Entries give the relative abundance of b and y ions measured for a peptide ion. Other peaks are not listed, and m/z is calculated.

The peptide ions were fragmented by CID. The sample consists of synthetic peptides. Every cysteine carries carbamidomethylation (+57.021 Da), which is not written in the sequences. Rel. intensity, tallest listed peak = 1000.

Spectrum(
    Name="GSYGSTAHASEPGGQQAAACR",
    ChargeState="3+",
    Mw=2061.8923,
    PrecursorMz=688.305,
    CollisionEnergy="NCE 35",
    mz_array=[335.150, 338.663, 406.187, 431.203, 477.224, 508.241, 524.720, 548.261, 573.247, 601.757, 616.278, 630.268, 651.796, 676.320, 720.326, 755.844, 758.327, 761.321, 793.845, 804.378, 806.368, 829.364, 832.358, 849.884, 861.400, 864.882, 878.395, 918.421, 919.390, 944.898, 959.927, 1015.474, 1048.433, 1202.507, 1259.529, 1387.587],
    intensity_array=[30, 20, 110, 10, 170, 1000, 40, 180, 30, 20, 10, 40, 20, 250, 20, 10, 210, 20, 270, 30, 30, 140, 20, 40, 20, 70, 70, 20, 60, 50, 20, 70, 450, 20, 10, 10],
    ann=["y2", "y6(2+)", "y3", "y8(2+)", "y4", "y10(2+)", "b11(2+)", "y5", "b12(2+)", "b13(2+)", "y12(2+)", "b14(2+)", "y13(2+)", "y6", "y14(2+)", "y15(2+)", "b16(2+)", "b8", "b17(2+)", "y7", "y16(2+)", "b18(2+)", "b9", "y17(2+)", "y8", "b19(2+)", "y18(2+)", "y9", "b10", "b20(2+)", "y19(2+)", "y10", "b11", "b13", "b14", "b15"]
)

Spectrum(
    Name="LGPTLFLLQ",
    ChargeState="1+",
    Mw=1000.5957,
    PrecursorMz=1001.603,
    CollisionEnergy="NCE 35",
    mz_array=[482.297, 520.313, 629.366, 633.397, 734.445, 742.450, 831.497, 855.534, 888.519],
    intensity_array=[30, 40, 200, 10, 10, 530, 80, 1000, 100],
    ann=["b5", "y4", "b6", "y5", "y6", "b7", "y7", "b8", "y8"]
)

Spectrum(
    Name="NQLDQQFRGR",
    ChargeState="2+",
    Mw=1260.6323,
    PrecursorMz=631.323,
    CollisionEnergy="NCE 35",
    mz_array=[232.140, 243.109, 356.193, 388.242, 396.217, 453.731, 471.220, 510.273, 535.310, 574.302, 599.278, 663.369, 791.427, 906.454, 1030.506, 1087.528],
    intensity_array=[55, 91, 55, 73, 1000, 55, 73, 55, 36, 55, 146, 36, 182, 18, 36, 55],
    ann=["y2", "b2", "b3", "y3", "y6(2+)", "y7(2+)", "b4", "y8(2+)", "y4", "y9(2+)", "b5", "y5", "y6", "y7", "b8", "b9"]
)